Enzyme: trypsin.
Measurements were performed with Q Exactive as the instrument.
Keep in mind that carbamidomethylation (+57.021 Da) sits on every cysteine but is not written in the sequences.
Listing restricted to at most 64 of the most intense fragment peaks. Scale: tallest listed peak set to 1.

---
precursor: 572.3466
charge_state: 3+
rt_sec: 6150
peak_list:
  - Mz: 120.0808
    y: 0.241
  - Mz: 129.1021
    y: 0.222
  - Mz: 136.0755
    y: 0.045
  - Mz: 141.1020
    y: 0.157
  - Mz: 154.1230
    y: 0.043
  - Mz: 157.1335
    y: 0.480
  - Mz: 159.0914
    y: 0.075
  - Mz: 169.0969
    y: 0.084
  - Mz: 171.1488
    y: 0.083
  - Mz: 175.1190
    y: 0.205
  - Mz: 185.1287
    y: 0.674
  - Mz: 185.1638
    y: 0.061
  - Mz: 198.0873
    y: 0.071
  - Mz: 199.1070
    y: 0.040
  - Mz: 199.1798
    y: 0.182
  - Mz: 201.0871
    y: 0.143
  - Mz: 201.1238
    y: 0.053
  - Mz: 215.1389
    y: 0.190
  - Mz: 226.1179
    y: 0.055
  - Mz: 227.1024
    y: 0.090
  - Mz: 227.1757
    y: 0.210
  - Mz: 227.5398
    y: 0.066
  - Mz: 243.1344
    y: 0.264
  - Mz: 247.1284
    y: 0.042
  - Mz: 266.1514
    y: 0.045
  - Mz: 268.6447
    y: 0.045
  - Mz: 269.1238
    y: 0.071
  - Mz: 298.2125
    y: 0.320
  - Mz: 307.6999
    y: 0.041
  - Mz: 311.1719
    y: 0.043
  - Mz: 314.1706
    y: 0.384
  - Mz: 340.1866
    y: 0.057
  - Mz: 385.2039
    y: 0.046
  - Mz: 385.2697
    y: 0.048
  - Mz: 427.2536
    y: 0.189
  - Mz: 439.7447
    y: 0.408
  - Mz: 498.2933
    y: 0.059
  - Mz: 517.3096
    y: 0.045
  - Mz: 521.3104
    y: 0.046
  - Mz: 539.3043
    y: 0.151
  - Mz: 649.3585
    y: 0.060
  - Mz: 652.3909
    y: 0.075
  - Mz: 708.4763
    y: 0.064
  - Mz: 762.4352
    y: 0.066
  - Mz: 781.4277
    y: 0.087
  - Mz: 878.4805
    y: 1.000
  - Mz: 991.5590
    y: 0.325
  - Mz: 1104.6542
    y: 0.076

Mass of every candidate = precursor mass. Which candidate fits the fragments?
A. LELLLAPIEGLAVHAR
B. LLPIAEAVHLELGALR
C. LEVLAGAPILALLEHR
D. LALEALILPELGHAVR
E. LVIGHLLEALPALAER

Chosen: D (LALEALILPELGHAVR). Match counts for b and y ions: 2 for A, 2 for B, 2 for C, 12 for D and 1 for E.

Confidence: 0.99
Fragment ions:
y1: 175.1190
y5: 539.3043
y6: 652.3909
y7: 781.4277
y8: 878.4805
y8²⁺: 439.7447
y9: 991.5590
y10: 1104.6542
b2: 185.1287
b3: 298.2125
b4: 427.2536
b5: 498.2933
a2: 157.1335
internal PE-CO: 199.1070
internal LI-CO: 199.1798
internal EA: 201.0871
internal LE-CO: 215.1389
internal PE: 227.1024
internal LI: 227.1757
internal LE: 243.1344
internal ALE: 314.1706
internal LPE: 340.1866